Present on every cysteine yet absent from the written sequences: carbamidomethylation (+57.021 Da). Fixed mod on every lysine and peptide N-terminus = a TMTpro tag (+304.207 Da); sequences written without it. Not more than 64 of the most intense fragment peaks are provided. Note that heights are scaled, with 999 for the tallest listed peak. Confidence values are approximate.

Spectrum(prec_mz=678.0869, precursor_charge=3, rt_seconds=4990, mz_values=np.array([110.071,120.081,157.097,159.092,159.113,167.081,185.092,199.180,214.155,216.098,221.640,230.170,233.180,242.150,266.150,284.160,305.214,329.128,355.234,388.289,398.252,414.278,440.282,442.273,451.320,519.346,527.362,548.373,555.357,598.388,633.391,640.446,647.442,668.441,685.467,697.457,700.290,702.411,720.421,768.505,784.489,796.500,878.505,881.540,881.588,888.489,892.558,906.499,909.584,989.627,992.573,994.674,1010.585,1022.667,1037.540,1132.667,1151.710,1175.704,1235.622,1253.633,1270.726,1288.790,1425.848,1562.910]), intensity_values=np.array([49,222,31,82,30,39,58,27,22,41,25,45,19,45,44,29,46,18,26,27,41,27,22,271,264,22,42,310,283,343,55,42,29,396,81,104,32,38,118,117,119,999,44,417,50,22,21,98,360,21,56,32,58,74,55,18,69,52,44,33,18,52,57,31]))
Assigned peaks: 796.50 (b4); 881.54 (y5); 668.44 (b3); 909.58 (b5); 598.39 (y2); 555.36 (b2); 442.27 (b1); 451.32 (y1); 120.08 (F immonium); 784.49 (y4); 768.51 (a4); 697.46 (y3); 1022.67 (b6); 1151.71 (b7); 1010.59 (y6); 185.09 (internal-PS); 992.57 (y6-H2O); 881.59 (a5); 110.07 (H immonium); 305.21 (intact tag); 242.15 (internal-LQ); 266.15 (internal-PSV-H2O); 640.45 (a3); 527.36 (a2); 167.08 (internal-PS-H2O); 994.67 (a6); 157.10 (internal-PS-CO); 284.16 (internal-PSV); 414.28 (a1); 355.23 (internal-ILQ); 221.64 (b1 2+); 214.16 (internal-LQ-CO); 892.56 (b5-NH3)
Shortlist: {"HILQLIEPSVFK": "near certain"}
PTMs: only the fixed ones | Share of listed intensity explained: 75% | From protein: Ryanodine receptor 2 (Ryr2, B0LPN4) | Protein positions: 1835-1846 | Taxon: Rattus norvegicus | Measured neutral mass: 2031.239 Da

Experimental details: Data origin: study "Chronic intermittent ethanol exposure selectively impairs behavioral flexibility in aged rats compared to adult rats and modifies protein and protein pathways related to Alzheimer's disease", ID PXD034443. Species sampled: Rattus norvegicus. Sample details: material: hippocampus; time: young adult (8 weeks old at start); tmt mix: ethanol gavage and water gavage rats; fraction: 20. Cleaved with trypsin. The mass spectrometer was Q Exactive HF.